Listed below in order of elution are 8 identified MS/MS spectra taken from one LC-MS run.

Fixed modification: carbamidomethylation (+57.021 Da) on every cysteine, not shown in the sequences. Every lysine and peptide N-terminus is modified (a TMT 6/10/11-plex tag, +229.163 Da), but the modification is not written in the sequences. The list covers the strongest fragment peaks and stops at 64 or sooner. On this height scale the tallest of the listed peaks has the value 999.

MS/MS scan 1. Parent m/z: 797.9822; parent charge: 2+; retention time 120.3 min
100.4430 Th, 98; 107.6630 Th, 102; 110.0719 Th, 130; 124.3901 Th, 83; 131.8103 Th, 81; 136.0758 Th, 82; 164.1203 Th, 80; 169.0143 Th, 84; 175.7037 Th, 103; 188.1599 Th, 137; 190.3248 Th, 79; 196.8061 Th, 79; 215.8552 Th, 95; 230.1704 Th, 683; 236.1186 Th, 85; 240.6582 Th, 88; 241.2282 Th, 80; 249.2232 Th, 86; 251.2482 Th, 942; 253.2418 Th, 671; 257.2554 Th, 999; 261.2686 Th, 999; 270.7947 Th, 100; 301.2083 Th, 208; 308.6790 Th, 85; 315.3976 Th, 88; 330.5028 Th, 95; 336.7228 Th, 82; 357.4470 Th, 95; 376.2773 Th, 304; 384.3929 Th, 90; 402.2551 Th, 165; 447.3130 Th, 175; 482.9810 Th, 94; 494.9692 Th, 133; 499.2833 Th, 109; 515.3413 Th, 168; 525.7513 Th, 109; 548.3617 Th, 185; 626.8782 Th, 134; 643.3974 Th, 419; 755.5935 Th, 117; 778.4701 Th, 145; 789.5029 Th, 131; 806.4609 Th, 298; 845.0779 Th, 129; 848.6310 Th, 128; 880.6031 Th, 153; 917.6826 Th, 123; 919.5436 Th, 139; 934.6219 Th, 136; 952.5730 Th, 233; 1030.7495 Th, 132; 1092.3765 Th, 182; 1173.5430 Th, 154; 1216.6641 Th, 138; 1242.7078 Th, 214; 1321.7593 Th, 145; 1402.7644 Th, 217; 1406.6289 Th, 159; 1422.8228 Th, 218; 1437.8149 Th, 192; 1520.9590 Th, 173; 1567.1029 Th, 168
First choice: ATLQYLQTAK (99%)
Modifications: only the fixed ones; Neutral mass: 1593.950 Da
Peak annotations: {"tag ion": 230.1704, "b4": 643.3974, "y1": 376.2773, "b5": 806.4609, "y6": 952.5730, "b1": 301.2083, "y3": 548.3617, "y2": 447.3130, "b3": 515.3413, "b2": 402.2551, "a5": 778.4701, "b6": 919.5436, "y5": 789.5029, "imm. Y": 136.0758}

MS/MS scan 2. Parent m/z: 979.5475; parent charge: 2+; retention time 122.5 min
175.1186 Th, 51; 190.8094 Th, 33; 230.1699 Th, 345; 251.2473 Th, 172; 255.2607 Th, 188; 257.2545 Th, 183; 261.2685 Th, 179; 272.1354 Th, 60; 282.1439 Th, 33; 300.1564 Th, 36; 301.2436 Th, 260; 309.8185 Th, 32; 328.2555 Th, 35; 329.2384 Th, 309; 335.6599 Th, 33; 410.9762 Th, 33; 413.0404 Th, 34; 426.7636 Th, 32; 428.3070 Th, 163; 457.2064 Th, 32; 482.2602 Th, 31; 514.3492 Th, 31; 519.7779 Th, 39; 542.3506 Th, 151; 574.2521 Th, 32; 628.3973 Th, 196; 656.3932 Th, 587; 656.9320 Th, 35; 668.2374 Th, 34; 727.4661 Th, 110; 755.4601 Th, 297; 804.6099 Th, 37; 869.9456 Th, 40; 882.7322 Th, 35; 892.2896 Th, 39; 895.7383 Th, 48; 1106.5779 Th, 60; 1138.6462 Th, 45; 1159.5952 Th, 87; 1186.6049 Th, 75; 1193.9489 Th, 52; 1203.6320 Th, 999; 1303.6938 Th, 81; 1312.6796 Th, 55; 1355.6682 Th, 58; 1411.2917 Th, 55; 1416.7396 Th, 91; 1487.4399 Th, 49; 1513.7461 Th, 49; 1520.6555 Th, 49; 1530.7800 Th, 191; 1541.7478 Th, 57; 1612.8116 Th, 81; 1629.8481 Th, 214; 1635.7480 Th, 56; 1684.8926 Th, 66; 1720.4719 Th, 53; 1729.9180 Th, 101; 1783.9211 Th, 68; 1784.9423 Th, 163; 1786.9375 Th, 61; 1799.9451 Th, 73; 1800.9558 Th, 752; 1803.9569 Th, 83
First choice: VVNNVPTTLSITSNNR (90%)
Modifications: only the fixed ones; Neutral mass: 1957.080 Da
Peak annotations: {"y11": 1203.6320, "b4": 656.3932, "tag ion": 230.1699, "b1": 329.2384, "b5": 755.4601, "a1": 301.2436, "y15": 1629.8481, "a4": 628.3973, "y14": 1530.7800, "b2": 428.3070, "b3": 542.3506, "a5": 727.4661, "y13": 1416.7396, "y15-NH3": 1612.8116, "y11-NH3": 1186.6049, "y2-NH3": 272.1354, "y10": 1106.5779, "y1": 175.1186, "y14-NH3": 1513.7461, "internal-PTT": 300.1564, "internal-PTT-H2O": 282.1439, "y5-NH3": 574.2521, "a3": 514.3492}

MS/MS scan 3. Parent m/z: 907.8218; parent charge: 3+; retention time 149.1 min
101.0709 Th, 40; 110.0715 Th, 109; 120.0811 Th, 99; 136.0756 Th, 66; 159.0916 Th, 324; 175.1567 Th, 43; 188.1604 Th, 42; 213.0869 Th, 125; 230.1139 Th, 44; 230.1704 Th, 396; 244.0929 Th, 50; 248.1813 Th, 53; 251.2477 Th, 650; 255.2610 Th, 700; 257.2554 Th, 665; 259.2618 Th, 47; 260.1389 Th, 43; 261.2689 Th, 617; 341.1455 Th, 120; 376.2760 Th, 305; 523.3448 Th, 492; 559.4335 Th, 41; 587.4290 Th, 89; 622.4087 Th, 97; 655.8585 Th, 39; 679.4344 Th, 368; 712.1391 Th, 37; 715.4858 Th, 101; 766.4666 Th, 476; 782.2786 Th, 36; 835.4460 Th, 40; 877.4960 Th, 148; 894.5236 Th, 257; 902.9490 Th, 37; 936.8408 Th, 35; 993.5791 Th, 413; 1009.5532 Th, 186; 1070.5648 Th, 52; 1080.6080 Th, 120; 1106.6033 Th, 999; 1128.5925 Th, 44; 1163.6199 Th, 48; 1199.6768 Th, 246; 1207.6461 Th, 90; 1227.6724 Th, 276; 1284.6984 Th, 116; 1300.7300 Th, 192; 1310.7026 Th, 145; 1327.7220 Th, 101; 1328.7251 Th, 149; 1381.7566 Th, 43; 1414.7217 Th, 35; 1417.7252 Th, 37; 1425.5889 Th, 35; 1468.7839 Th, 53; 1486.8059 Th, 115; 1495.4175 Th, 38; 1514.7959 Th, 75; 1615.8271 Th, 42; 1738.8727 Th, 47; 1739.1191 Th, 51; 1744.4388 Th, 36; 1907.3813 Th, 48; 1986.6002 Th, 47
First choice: KQYDSFTWTPDQSGVFK (99%)
Modifications: only the fixed ones; Neutral mass: 2720.444 Da
Peak annotations: {"y8": 1106.6033, "y2": 523.3448, "y5": 766.4666, "b4": 993.5791, "tag ion": 230.1704, "y4": 679.4344, "imm. W": 159.0916, "y1": 376.2760, "b6": 1227.6724, "y6": 894.5236, "a6": 1199.6768, "a7": 1300.7300, "y7": 1009.5532, "b7": 1328.7251, "y6-NH3": 877.4960, "b7-H2O": 1310.7026, "internal-PD": 213.0869, "internal-PDQ": 341.1455, "b5": 1080.6080, "a8": 1486.8059, "b2": 715.4858, "imm. F": 120.0811, "y3": 622.4087, "y9": 1207.6461, "b1": 587.4290, "b8": 1514.7959, "imm. Y": 136.0756, "internal-DQ": 244.0929, "a1": 559.4335, "imm. Q": 101.0709, "b7-H2O^2": 655.8585}

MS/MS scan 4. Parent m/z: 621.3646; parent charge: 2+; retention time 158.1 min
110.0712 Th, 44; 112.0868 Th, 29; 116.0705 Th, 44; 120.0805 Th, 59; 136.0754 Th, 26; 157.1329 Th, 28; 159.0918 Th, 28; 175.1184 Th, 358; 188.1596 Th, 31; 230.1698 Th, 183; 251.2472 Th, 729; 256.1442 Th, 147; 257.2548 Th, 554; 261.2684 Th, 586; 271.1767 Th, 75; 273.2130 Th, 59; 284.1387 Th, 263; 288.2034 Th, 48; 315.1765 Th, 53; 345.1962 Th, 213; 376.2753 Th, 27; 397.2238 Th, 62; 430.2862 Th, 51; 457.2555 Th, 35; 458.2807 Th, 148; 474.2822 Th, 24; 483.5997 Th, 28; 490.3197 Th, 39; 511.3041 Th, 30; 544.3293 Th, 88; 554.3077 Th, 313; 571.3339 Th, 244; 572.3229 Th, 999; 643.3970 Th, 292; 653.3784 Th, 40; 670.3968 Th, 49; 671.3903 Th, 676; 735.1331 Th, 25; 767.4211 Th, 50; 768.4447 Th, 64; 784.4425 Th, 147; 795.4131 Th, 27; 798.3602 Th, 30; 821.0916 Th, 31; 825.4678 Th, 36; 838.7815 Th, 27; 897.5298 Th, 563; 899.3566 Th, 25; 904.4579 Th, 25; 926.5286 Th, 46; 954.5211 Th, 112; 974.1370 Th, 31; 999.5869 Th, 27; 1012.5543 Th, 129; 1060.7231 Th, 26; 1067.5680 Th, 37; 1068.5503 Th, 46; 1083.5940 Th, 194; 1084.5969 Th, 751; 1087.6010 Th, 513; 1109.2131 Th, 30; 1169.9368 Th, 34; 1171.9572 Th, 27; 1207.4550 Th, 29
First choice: DLNVPWLR (99%)
Modifications: only the fixed ones; Neutral mass: 1240.715 Da
Peak annotations: {"b3": 572.3229, "b4": 671.3903, "y7": 897.5298, "y1": 175.1184, "b3-H2O": 554.3077, "a4": 643.3970, "internal-PW": 284.1387, "y4": 571.3339, "b1": 345.1962, "tag ion": 230.1698, "b2": 458.2807, "internal-PW-CO": 256.1442, "y6": 784.4425, "b6": 954.5211, "a3": 544.3293, "y2-NH3": 271.1767, "b5": 768.4447, "internal-PWL": 397.2238, "a2": 430.2862, "y6-NH3": 767.4211, "y5": 670.3968, "y2": 288.2034, "a6": 926.5286, "b4-H2O": 653.3784, "y3-NH3": 457.2555, "imm. R-NH3": 112.0868, "imm. W": 159.0918, "y3": 474.2822}

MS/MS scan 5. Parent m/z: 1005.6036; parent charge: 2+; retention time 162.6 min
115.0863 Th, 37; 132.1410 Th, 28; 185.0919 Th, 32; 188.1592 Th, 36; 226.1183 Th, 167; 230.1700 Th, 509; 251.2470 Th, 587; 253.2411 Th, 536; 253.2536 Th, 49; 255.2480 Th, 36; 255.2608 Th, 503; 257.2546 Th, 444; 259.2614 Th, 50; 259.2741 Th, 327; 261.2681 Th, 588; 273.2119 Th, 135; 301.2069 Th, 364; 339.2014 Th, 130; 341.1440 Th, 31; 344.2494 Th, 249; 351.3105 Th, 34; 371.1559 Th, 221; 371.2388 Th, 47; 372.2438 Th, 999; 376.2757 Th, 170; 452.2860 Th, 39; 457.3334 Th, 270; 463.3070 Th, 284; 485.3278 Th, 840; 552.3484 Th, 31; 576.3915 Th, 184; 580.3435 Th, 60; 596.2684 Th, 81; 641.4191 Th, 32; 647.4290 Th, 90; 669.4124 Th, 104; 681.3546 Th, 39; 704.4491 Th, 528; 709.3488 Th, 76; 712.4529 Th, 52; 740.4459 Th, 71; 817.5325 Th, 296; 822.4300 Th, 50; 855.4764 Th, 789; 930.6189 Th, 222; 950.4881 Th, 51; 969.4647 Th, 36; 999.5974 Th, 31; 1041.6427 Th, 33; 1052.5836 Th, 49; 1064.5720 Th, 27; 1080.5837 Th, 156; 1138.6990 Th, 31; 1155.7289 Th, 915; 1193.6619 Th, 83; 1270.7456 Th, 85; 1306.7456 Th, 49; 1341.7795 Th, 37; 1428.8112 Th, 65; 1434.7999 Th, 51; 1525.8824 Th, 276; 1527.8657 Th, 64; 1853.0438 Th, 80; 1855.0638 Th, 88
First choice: AALPSADPQLLGAISK (99%)
Modifications: only the fixed ones; Neutral mass: 2009.193 Da
Peak annotations: {"b2": 372.2438, "y9": 1155.7289, "b3": 485.3278, "b7": 855.4764, "y5": 704.4491, "tag ion": 230.1700, "b1": 301.2069, "y6": 817.5325, "y2": 463.3070, "y13": 1525.8824, "a3": 457.3334, "a2": 344.2494, "y7": 930.6189, "internal-PSAD": 371.1559, "y3": 576.3915, "y1": 376.2757, "internal-PQ": 226.1183, "b9": 1080.5837, "a1": 273.2119, "internal-PQL": 339.2014, "b5": 669.4124, "y4": 647.4290, "y10": 1270.7456, "b10": 1193.6619, "internal-PSADPQ": 596.2684, "b6": 740.4459, "y12": 1428.8112, "internal-PQLLGA": 580.3435, "a6": 712.4529, "b13": 1434.7999, "b11": 1306.7456, "internal-PQLL": 452.2860, "y11": 1341.7795, "y8-NH3": 1041.6427, "a5": 641.4191, "internal-PS": 185.0919, "y9-NH3": 1138.6990, "internal-DPQ": 341.1440}

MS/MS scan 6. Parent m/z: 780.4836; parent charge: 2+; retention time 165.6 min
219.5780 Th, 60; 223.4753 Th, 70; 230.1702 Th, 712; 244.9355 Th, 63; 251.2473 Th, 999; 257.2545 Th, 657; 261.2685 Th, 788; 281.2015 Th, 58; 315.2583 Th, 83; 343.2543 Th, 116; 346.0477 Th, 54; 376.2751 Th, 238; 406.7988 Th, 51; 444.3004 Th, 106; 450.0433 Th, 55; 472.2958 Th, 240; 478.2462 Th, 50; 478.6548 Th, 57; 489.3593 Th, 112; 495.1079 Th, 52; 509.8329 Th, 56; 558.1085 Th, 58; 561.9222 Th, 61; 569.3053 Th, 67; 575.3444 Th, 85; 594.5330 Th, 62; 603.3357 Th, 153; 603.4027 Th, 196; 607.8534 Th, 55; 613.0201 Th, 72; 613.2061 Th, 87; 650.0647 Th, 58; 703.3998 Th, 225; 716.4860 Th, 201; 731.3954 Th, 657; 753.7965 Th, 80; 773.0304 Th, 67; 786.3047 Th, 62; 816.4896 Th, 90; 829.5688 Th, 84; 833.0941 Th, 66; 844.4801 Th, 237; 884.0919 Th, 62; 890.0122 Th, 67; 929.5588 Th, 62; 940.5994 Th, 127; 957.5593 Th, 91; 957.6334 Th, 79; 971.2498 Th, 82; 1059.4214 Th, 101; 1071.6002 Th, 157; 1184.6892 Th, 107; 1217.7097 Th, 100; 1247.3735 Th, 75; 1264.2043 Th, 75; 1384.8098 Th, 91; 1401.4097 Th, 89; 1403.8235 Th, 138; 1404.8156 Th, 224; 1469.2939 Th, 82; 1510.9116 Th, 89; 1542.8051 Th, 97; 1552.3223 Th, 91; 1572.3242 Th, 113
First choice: LEMQIINLK (99%)
Modifications: only the fixed ones; Neutral mass: 1558.953 Da
Peak annotations: {"tag ion": 230.1702, "b4": 731.3954, "b2": 472.2958, "y1": 376.2751, "b5": 844.4801, "a4": 703.3998, "y4": 716.4860, "y3": 603.4027, "b7": 1071.6002, "b3": 603.3357, "y6-NH3": 940.5994, "b1": 343.2543, "y2": 489.3593, "b8": 1184.6892, "a2": 444.3004, "y8": 1217.7097, "b6": 957.5593, "a5": 816.4896, "a3": 575.3444, "y5": 829.5688, "a1": 315.2583, "y6": 957.6334}

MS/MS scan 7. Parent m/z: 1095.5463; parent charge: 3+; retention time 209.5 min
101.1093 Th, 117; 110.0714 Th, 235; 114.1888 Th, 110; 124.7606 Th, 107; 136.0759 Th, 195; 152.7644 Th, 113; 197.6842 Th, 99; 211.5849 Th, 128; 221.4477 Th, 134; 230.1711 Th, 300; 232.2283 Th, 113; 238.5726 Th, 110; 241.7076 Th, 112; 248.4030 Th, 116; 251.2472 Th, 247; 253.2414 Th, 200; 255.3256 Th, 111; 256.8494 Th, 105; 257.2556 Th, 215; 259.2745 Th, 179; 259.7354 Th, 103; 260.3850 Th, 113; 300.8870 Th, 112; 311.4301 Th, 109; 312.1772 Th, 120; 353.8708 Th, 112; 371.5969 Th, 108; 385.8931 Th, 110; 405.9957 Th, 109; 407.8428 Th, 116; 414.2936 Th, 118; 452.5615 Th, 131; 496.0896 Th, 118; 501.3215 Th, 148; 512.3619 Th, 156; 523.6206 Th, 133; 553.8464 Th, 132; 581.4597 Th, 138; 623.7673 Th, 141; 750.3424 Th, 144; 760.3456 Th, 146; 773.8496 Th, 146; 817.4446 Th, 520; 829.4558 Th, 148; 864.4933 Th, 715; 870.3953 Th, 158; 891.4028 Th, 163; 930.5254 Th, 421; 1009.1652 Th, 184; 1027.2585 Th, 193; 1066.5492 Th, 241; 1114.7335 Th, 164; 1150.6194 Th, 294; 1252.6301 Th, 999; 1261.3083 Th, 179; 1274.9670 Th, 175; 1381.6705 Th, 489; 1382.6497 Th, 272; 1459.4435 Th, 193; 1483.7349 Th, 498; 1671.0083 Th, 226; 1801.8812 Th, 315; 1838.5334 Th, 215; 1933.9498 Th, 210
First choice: AISMGQLYGAFDPVSHEWSDGVLAVSYR (90%)
Modifications: only the fixed ones; Neutral mass: 3283.617 Da
Peak annotations: {"y11": 1252.6301, "y8": 864.4933, "b6": 817.4446, "b12": 1483.7349, "y12": 1381.6705, "b7": 930.5254, "y16": 1801.8812, "tag ion": 230.1711, "b9": 1150.6194, "y10": 1066.5492, "imm. H": 110.0714, "imm. Y": 136.0759, "b3": 501.3215, "b2": 414.2936}

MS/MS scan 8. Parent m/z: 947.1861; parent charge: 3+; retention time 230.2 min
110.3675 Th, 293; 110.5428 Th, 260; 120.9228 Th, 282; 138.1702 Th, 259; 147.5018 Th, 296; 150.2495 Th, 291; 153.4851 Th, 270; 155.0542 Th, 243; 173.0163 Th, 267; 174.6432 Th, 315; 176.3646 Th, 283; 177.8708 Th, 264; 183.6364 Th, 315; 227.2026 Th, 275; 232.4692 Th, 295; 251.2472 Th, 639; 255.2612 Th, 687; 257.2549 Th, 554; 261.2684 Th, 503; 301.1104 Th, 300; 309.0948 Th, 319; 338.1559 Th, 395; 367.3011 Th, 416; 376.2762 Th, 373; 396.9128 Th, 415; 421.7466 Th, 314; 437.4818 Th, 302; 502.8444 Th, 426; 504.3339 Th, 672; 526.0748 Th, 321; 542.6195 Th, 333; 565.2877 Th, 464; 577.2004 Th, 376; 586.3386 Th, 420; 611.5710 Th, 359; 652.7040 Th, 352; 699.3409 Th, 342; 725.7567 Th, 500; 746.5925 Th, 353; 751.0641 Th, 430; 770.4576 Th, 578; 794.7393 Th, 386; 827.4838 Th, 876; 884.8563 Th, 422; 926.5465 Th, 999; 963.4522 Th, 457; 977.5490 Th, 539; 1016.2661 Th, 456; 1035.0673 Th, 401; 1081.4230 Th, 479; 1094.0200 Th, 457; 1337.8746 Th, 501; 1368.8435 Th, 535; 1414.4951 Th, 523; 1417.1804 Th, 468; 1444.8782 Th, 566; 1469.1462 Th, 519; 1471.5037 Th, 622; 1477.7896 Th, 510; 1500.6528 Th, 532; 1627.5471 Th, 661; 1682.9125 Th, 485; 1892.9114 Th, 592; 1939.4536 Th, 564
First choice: GIADLAGVPTPAMDEILAWGQQK (90%)
Modifications: only the fixed ones; Neutral mass: 2838.536 Da
Peak annotations: {"b8": 926.5465, "b7": 827.4838, "y2": 504.3339, "b6": 770.4576, "b4": 586.3386, "y1": 376.2762}

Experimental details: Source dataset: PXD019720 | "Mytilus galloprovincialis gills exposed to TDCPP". Sample from Mytilus galloprovincialis. Sample conditions: run type: fraction series; material: gills; mixed conditions: control, solvent control (acetone) and TDCPP 10 µg/L at 7 and 28 days; extract: high pH reversed-phase peptide fraction; fraction: fraction 7. Digestion enzyme: trypsin. For these measurements the instrument was LTQ Orbitrap Elite.